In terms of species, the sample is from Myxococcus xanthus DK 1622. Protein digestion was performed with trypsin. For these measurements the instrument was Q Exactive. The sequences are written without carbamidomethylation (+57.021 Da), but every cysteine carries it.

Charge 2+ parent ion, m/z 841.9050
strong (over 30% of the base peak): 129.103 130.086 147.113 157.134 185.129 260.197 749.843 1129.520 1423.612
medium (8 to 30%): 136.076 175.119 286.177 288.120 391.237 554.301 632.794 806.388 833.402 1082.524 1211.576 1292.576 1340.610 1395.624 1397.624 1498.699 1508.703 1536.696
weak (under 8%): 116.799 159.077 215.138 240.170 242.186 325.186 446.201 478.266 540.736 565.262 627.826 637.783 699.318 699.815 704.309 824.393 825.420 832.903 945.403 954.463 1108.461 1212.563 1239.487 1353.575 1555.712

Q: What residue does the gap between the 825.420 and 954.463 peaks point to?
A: Taking the difference yields 129.043, in agreement with glutamate (E), residue mass 129.043.

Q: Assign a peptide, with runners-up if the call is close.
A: ALTGEEQERDYMLK - 99%

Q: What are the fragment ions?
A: 147.113: y1+, 157.134: a2+, 260.197: y2+, 185.129: b2+, 1423.612: b12+, 129.103: y1-H2O+, 130.086: y1-NH3+, 749.843: y12++, 1129.520: b10+, 554.301: y4+, 1397.624: y11+, 1536.696: b13+, 136.076: immonium Y, 1292.576: b11+, 391.237: y3+, 1498.699: y12+, 1082.524: y8+, 1395.624: a12+, 1508.703: a13+, 833.402: precursor-NH3++, 1211.576: y9+, 806.388: y13++, 1340.610: y10+, 286.177: b3+, 288.120: internal TGE, 825.420: y6+, 242.186: y2-H2O+, 699.815: y11++ M+1, 832.903: precursor-H2O++, 954.463: y7+, 215.138: internal LT, 159.077: internal TG, 637.783: b11-H2O++, 699.318: y11++, 565.262: b10++, 325.186: b4-H2O+

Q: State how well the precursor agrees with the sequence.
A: The theoretical m/z is 841.9063, which gives an error of -1.6 ppm.

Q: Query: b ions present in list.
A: b2, b3, b10, b11, b12 and b13.

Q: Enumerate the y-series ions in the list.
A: y1, y2, y3, y4, y6, y7, y8, y9, y10, y11, y12 and y13.